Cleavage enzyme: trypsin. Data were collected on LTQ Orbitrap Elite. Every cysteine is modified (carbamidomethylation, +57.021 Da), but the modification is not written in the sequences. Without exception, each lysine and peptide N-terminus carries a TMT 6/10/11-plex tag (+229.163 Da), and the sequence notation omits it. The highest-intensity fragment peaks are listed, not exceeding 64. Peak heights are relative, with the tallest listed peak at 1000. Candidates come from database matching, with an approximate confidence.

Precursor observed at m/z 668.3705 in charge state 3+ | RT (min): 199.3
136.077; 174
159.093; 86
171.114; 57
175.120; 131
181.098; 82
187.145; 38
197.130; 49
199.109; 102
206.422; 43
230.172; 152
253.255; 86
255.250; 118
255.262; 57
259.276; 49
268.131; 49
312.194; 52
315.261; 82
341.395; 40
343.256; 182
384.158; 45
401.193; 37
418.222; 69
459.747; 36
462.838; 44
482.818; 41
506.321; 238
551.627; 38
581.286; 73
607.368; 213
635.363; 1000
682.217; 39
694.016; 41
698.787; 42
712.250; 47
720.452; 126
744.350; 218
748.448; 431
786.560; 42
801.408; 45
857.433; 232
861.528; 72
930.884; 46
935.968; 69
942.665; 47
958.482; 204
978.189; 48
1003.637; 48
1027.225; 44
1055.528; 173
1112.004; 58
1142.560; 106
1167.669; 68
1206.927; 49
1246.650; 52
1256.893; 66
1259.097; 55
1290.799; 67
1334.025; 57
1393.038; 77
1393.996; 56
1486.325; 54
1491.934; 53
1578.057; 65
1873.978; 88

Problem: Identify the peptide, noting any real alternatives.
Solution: LYELLSPTLYYGWR
Confidence: very high, 99%

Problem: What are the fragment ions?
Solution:
136.077 → Y immonium
159.093 → W immonium
171.114 → int PT-CO
175.120 → y1
181.098 → int PT-H2O
199.109 → int PT
230.172 → cleaved tag
312.194 → int PTL
315.261 → a1
343.256 → b1
384.158 → int YYG
401.193 → y3-NH3
418.222 → y3
506.321 → b2
581.286 → y4
607.368 → a3
635.363 → b3
720.452 → a4
744.350 → y5
748.448 → b4
857.433 → y6
861.528 → b5
958.482 → y7
1055.528 → y8
1142.560 → y9

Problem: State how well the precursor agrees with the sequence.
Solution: Against the calculated m/z of 668.3662, the error is +6.5 ppm.

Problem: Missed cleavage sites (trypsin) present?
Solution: It has none.

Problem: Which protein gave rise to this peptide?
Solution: Uncharacterized protein (MGAL_10B021952, A0A8B6G8U4), residues 14 to 27.

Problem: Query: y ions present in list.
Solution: y1, y3, y4, y5, y6, y7, y8 and y9.